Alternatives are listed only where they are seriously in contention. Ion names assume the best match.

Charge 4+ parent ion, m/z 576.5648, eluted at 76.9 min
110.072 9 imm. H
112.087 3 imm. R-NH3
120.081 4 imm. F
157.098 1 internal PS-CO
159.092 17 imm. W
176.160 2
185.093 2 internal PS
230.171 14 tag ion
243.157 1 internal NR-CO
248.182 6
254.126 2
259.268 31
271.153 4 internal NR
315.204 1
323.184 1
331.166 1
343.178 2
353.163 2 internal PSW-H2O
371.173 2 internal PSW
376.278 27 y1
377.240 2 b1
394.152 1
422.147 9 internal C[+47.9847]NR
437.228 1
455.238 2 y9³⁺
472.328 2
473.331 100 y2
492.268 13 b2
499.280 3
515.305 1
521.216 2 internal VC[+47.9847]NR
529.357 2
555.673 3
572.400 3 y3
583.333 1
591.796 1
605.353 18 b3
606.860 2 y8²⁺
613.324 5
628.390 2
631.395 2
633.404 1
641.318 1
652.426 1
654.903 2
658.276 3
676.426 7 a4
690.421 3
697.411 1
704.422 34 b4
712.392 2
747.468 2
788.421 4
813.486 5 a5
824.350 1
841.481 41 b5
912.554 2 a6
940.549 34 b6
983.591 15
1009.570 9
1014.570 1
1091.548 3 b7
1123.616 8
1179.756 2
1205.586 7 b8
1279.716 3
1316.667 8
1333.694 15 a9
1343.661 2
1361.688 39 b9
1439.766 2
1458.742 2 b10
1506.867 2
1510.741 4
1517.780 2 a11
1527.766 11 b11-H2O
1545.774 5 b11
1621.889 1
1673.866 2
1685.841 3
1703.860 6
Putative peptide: [+229.1629]-FDLVHVC[+47.9847]NRPSWVPK[+229.1629] (90%)
PTMs: a TMT 6/10/11-plex tag on the N-terminus, trioxidation on C7 and a TMT 6/10/11-plex tag on K15; Molecular formula: C99[13C]8H165N25[15N]2O27S; Explained intensity: 73%; Bond coverage: 14 of 14; Protein: Spore coat protein SA (cotSA, P46915); Protein's organism: Bacillus subtilis

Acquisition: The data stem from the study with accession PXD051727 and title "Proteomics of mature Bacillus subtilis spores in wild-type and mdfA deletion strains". Taxonomy: Bacillus subtilis PY79. Recorded for this sample: strain: PY79; material: mature spores; extract: high pH reversed-phase peptide fraction; fraction: 7. Proteolysis: trypsin. Which instrument? Orbitrap Fusion.